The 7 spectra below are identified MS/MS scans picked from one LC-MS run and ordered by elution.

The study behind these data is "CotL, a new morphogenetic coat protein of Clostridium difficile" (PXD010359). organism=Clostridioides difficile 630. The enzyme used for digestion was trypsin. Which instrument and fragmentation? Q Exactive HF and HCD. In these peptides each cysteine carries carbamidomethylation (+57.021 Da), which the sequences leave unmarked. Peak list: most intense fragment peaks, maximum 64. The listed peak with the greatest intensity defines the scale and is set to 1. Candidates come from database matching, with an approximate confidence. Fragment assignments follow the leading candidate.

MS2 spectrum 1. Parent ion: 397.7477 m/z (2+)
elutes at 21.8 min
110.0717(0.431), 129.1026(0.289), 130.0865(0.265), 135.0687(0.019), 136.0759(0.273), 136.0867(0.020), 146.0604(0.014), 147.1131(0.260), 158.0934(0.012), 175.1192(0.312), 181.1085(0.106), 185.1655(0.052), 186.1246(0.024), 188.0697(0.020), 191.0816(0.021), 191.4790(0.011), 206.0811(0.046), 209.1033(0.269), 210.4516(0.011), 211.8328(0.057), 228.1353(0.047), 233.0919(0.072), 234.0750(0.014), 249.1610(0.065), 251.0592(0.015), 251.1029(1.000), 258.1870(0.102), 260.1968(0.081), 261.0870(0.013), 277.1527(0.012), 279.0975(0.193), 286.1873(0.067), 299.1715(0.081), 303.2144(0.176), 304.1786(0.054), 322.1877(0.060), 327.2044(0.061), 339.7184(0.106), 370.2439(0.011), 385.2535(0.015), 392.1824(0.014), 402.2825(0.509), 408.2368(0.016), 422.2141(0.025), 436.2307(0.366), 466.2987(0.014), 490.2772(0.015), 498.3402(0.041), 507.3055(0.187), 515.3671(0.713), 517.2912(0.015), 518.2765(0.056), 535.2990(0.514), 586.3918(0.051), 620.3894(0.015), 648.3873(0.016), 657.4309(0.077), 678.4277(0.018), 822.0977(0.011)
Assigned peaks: 110.0717 = imm. H, 129.1026 = y1-H2O, 130.0865 = y1-NH3, 147.1131 = y1, 181.1085 = a2, 209.1033 = b2, 260.1968 = y2, 299.1715 = int. AIN, 304.1786 = b3-H2O, 322.1877 = b3, 327.2044 = int. INV, 408.2368 = a4, 436.2307 = b4, 507.3055 = a5, 517.2912 = b5-H2O, 518.2765 = b5-NH3, 535.2990 = b5, 586.3918 = y5, 620.3894 = a6, 648.3873 = b6, 657.4309 = y6
Best hit: HAINVIK (prob. 99%)
PTMs: none
Monoisotopic mass: 793.4810 Da
Error: -0.2 ppm
Protein's organism: Clostridioides difficile

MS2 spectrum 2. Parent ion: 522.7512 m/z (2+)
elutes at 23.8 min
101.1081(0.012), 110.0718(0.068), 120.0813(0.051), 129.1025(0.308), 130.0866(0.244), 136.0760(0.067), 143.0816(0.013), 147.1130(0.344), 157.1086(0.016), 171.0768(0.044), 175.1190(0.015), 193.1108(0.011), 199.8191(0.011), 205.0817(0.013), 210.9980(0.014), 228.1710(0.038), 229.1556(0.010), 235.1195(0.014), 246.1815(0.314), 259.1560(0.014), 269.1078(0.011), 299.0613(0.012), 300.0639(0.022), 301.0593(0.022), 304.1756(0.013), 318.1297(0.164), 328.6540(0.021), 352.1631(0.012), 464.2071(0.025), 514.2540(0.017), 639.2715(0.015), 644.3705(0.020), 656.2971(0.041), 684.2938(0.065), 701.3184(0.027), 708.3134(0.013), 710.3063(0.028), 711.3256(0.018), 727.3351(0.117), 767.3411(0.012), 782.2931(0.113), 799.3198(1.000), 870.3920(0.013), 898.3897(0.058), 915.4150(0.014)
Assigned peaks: 101.1081 = imm. K, 120.0813 = imm. F, 129.1025 = y1-H2O, 130.0866 = y1-NH3, 136.0760 = imm. Y, 147.1130 = y1, 228.1710 = y2-H2O, 229.1556 = y2-NH3, 246.1815 = y2, 304.1756 = b2, 464.2071 = b3, 656.2971 = a5, 684.2938 = b5, 782.2931 = b6-NH3, 799.3198 = b6, 870.3920 = a7, 898.3897 = b7
Best hit: RFCGYDVK (prob. 99%)
PTMs: only the fixed ones
Monoisotopic mass: 1043.4859 Da
Error: +1.9 ppm
Protein's organism: Clostridioides difficile

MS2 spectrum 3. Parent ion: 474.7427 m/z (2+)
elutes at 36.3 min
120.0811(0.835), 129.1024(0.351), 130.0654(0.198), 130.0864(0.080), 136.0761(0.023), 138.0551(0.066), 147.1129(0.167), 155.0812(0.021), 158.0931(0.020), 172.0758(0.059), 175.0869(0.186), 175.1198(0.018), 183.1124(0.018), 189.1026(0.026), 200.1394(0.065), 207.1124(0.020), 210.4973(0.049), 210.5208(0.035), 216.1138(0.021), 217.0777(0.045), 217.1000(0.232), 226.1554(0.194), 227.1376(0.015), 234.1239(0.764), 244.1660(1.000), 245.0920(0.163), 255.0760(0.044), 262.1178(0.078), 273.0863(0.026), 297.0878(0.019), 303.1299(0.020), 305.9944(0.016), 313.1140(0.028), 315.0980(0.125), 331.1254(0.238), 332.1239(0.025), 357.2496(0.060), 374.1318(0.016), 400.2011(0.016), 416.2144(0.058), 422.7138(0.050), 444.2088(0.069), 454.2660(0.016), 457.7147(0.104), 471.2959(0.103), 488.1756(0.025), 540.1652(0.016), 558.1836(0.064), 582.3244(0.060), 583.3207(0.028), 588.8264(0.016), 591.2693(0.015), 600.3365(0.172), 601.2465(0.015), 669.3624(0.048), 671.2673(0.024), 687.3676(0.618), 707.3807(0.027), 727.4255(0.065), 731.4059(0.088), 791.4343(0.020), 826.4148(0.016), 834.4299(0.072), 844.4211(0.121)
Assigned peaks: 120.0811 = imm. F, 129.1024 = y1-H2O, 130.0864 = y1-NH3, 147.1129 = y1, 226.1554 = y2-H2O, 227.1376 = y2-NH3, 234.1239 = a2, 244.1660 = y2, 245.0920 = b2-NH3, 262.1178 = b2, 313.1140 = int. SEN-H2O, 331.1254 = int. SEN, 332.1239 = b3-NH3, 357.2496 = y3, 444.2088 = int. SENL, 454.2660 = y4-NH3, 471.2959 = y4, 582.3244 = y5-H2O, 600.3365 = y5, 669.3624 = y6-H2O, 687.3676 = y6, 834.4299 = y7
Best hit: NFSENLPK (prob. 99%)
PTMs: none
Monoisotopic mass: 947.4712 Da
Error: -0.4 ppm
Protein's organism: Clostridioides difficile

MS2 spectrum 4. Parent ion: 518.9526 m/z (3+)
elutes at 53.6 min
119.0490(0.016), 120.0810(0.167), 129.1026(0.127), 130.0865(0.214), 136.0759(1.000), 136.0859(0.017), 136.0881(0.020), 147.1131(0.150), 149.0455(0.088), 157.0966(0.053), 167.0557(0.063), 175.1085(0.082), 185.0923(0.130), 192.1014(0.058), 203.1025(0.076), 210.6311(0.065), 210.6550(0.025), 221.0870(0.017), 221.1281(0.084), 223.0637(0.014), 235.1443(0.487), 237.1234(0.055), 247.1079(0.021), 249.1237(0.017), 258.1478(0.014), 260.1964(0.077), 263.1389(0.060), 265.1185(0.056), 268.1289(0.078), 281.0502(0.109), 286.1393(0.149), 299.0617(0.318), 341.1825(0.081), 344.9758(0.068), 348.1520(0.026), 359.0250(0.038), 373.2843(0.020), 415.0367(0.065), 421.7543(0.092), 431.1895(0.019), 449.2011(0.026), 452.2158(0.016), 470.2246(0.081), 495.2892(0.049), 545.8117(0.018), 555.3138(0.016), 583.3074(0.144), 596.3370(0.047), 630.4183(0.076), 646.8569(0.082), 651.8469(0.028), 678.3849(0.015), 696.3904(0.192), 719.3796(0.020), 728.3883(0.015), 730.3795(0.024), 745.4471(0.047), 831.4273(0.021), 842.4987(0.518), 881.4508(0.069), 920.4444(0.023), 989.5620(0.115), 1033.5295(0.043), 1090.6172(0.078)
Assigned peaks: 120.0810 = imm. F, 129.1026 = y1-H2O, 130.0865 = y1-NH3, 136.0759 = imm. Y, 147.1131 = y1, 175.1085 = int. TT-CO, 185.0923 = int. TT-H2O, 203.1025 = int. TT, 221.1281 = int. TF-CO, 235.1443 = a2, 237.1234 = int. YT-CO, 247.1079 = int. YT-H2O, 249.1237 = int. TF, 258.1478 = int. KE, 260.1964 = y2, 263.1389 = b2, 265.1185 = int. YT, 341.1825 = int. PDK, 373.2843 = y3, 421.7543 = y7²⁺, 470.2246 = int. PDKE, 495.2892 = y8²⁺, 545.8117 = y9²⁺, 583.3074 = int. PDKEI, 596.3370 = y10²⁺, 630.4183 = y5, 646.8569 = y11²⁺, 696.3904 = int. PDKEII, 719.3796 = y12-H2O²⁺, 728.3883 = y12²⁺, 745.4471 = y6, 842.4987 = y7, 989.5620 = y8, 1090.6172 = y9
Best hit: VYTTTFPDKEIIK (prob. 99%)
PTMs: none
Monoisotopic mass: 1553.8341 Da
Error: +1.2 ppm
Protein's organism: Clostridioides difficile

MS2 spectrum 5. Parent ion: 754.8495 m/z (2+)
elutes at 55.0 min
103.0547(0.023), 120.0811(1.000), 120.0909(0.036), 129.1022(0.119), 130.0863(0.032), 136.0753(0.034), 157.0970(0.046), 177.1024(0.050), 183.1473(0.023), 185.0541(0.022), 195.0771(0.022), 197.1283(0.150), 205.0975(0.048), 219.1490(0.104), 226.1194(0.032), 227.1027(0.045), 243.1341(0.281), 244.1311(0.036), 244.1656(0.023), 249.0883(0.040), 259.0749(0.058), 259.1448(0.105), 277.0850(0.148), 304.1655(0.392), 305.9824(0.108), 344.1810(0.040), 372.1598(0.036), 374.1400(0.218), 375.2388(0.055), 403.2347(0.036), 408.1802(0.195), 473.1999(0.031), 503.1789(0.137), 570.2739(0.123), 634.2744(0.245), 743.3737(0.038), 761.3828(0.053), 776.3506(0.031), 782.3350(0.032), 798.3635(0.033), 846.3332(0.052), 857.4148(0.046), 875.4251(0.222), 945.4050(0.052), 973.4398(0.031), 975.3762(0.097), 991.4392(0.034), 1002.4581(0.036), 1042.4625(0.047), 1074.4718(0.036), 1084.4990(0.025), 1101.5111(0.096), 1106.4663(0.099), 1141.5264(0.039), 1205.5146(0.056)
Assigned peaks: 120.0811 = imm. F, 129.1022 = a2, 157.0970 = b2, 177.1024 = int. GF-CO, 205.0975 = int. GF, 227.1027 = int. PE, 243.1341 = y2-H2O, 244.1311 = int. DK, 249.0883 = int. EM[Oxidation]-CO, 259.0749 = int. EM[Oxidation]-H2O, 277.0850 = int. EM[Oxidation], 304.1655 = b3, 344.1810 = y3-CH4SO, 374.1400 = int. PEM[Oxidation], 375.2388 = a4, 403.2347 = b4, 408.1802 = y3, 473.1999 = int. DKDN, 503.1789 = int. PEM[Oxidation]E, 570.2739 = y5-CH4SO, 634.2744 = y5, 743.3737 = b7-H2O, 761.3828 = b7, 857.4148 = b8-H2O, 875.4251 = b8, 991.4392 = y8, 1042.4625 = y9-CH4SO, 1084.4990 = b10-NH3, 1101.5111 = b10, 1106.4663 = y9
Best hit: VGFVDKDNPEM[Oxidation]EI (prob. 99%)
PTMs: oxidation on M11
Monoisotopic mass: 1507.6865 Da
Error: -1.3 ppm
Protein's organism: Clostridioides difficile

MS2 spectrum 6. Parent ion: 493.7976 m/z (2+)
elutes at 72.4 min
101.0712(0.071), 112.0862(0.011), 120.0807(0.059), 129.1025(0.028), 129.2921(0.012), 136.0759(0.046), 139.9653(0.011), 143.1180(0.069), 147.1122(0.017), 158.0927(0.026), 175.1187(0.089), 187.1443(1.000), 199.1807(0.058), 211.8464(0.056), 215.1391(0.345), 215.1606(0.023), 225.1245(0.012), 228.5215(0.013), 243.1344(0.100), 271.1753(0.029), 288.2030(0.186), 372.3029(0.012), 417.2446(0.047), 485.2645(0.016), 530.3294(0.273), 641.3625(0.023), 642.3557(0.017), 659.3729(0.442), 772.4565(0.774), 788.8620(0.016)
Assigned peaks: 112.0862 = imm. R-NH3, 158.0927 = y1-NH3, 175.1187 = y1, 187.1443 = a2, 215.1391 = b2, 225.1245 = int. IE-H2O, 243.1344 = int. IE, 271.1753 = y2-NH3, 288.2030 = y2, 417.2446 = y3, 485.2645 = int. IELE, 530.3294 = y4, 641.3625 = y5-H2O, 659.3729 = y5, 772.4565 = y6
Best hit: TLIELELR (prob. 99%)
PTMs: none
Monoisotopic mass: 985.5808 Da
Error: -0.2 ppm
Protein's organism: Clostridioides difficile

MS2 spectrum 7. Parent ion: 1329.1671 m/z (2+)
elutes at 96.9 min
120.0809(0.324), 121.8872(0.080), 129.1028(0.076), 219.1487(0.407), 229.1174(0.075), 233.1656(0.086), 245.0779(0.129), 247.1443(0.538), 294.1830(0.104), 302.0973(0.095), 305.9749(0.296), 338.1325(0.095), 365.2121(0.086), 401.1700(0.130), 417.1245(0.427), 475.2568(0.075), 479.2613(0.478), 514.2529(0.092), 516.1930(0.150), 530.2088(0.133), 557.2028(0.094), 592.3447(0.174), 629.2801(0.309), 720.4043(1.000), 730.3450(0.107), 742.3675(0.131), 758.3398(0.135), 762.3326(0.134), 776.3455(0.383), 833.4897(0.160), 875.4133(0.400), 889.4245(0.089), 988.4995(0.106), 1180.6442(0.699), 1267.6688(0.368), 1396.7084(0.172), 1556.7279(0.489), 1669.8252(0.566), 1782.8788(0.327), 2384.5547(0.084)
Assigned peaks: 120.0809 = imm. F, 129.1028 = y1-H2O, 219.1487 = a2, 229.1174 = int. ID, 245.0779 = int. DE, 247.1443 = b2, 294.1830 = y2, 302.0973 = int. DEG, 401.1700 = int. EGDV, 417.1245 = int. DEGD, 475.2568 = b4, 479.2613 = y4, 592.3447 = y5, 720.4043 = y7, 758.3398 = b7-H2O, 776.3455 = b7, 833.4897 = y8, 875.4133 = b8, 988.4995 = b9, 1180.6442 = y11, 1267.6688 = y12, 1396.7084 = y13, 1556.7279 = y14, 1669.8252 = y15
Best hit: VFIDEGDVILCESPSYIGAINAFK (prob. 99%)
PTMs: only the fixed ones
Monoisotopic mass: 2656.3095 Da
Error: +3.8 ppm
Protein's organism: Clostridioides difficile